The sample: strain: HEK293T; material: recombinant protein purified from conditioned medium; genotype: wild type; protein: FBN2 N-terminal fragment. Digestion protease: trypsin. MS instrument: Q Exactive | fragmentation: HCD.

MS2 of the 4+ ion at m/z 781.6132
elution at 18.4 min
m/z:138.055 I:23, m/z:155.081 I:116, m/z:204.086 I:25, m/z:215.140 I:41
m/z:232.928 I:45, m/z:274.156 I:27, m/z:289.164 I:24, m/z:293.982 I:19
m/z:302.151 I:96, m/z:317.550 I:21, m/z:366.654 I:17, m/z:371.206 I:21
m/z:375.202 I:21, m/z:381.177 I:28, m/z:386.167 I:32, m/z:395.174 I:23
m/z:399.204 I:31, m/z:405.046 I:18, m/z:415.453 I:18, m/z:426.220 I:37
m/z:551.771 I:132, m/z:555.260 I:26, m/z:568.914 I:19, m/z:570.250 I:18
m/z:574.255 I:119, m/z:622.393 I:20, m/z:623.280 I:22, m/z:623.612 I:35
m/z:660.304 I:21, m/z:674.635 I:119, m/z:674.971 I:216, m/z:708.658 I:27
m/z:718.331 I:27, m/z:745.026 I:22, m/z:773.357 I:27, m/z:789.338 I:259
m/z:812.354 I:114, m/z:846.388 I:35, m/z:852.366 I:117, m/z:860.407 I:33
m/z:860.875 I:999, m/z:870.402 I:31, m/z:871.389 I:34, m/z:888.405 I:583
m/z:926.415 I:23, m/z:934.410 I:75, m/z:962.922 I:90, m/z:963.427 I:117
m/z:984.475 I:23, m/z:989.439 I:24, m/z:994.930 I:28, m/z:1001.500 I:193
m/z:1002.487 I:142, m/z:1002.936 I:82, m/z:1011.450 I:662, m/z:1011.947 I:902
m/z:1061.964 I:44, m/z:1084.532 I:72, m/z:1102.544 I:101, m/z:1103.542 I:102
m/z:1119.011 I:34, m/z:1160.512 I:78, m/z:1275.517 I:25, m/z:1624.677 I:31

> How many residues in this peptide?
The peptide is 27 residues long.

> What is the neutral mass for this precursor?
3122.424 Da, from (m/z − 1.00728) × 4.

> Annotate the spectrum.
mz,ion
289.164,y2 +NR
426.220,y3 +H
555.260,y4 +E
718.331,y5 +Y
846.388,y6 +Q
1160.512,y9 +QGE
1275.517,y10 +D
812.354,y13^2 +PNH
860.875,y14^2 +P
574.255,y14^3
934.410,y15^2 +F
623.280,y15^3
962.922,y16^2 +G
1011.450,y17^2 +P
674.635,y17^3
1061.964,y18^2 +T
660.304,b6
789.338,b7 +E
395.174,b7^2
888.405,b8 +V
1001.500,b9 +I
1102.544,b10 +T
551.771,b10^2
852.366,y14-NH3^2
1002.936,y17-NH3^2
386.167,b7-H2O^2
870.402,b8-H2O
871.389,b8-NH3
984.475,b9-NH3
1084.532,b10-H2O
155.081,int. PG
215.140,int. IT
302.151,int. PGF
399.204,int. PGFP
623.612,y15^3 13C
674.971,y17^3 13C
963.427,y16^2 13C
1011.947,y17^2 13C
1103.542,b10 13C

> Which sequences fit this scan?
KSNENSEVITPGFPPNHDQGEQYEHNR - near certain

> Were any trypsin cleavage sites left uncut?
1, C-terminal to K1.

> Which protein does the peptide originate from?
Zinc transporter ZIP10 (SLC39A10, Q9ULF5), residues 239 to 265.

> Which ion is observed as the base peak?
mz=860.875; ion=y14^2; description=the last 14 residues (PPNHDQGEQYEHNR), charge 2+

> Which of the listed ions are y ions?
y2, y3, y4, y5, y6, y9, y10, y13, y14, y15, y16, y17 and y18.